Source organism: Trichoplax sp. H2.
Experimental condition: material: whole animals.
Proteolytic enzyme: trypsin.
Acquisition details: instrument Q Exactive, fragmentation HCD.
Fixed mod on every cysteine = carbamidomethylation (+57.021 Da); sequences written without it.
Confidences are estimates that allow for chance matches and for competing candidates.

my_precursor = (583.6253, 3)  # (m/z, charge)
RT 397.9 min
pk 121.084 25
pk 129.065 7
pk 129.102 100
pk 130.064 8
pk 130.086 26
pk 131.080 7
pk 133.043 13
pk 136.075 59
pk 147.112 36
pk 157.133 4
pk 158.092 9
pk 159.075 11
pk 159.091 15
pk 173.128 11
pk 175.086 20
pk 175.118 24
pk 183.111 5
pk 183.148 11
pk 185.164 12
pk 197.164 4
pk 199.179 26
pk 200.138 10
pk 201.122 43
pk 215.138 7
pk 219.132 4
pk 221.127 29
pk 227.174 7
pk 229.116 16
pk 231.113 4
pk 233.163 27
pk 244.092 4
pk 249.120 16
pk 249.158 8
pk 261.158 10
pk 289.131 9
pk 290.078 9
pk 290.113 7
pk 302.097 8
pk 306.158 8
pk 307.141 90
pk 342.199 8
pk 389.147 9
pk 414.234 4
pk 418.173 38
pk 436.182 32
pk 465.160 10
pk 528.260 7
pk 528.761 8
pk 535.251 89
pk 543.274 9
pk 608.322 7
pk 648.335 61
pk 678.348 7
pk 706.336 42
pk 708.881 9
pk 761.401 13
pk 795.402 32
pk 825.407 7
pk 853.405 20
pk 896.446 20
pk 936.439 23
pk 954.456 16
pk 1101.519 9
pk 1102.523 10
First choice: KIGDEYFTFIVECK (confident)
PTMs: only the fixed ones
Error: +2.8 ppm
Intensity explained: 76%
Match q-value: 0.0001
Assignments:
- y1-H2O, 129.102
- y1-NH3, 130.086
- imm C(cam), 133.043
- imm Y, 136.075
- y1, 147.112
- internal-VE-CO, 201.122
- internal-FT-CO, 221.127
- internal-VE, 229.116
- internal-FT-H2O, 231.113
- internal-FI-CO, 233.163
- internal-FT, 249.120
- internal-FI, 261.158
- y2-H2O, 289.131
- internal-EC, 290.078
- y2-NH3, 290.113
- internal-GDE, 302.097
- y2, 307.141
- internal-IVE, 342.199
- internal-VEC, 389.147
- b4, 414.234
- y3-H2O, 418.173
- y3, 436.182
- internal-GDEY, 465.160
- y4, 535.251
- b5, 543.274
- y5, 648.335
- b6, 706.336
- y6, 795.402
- a7, 825.407
- b7, 853.405
- y7, 896.446
- b8-H2O, 936.439
- b8, 954.456
- b9, 1101.519
- b9 isotope, 1102.523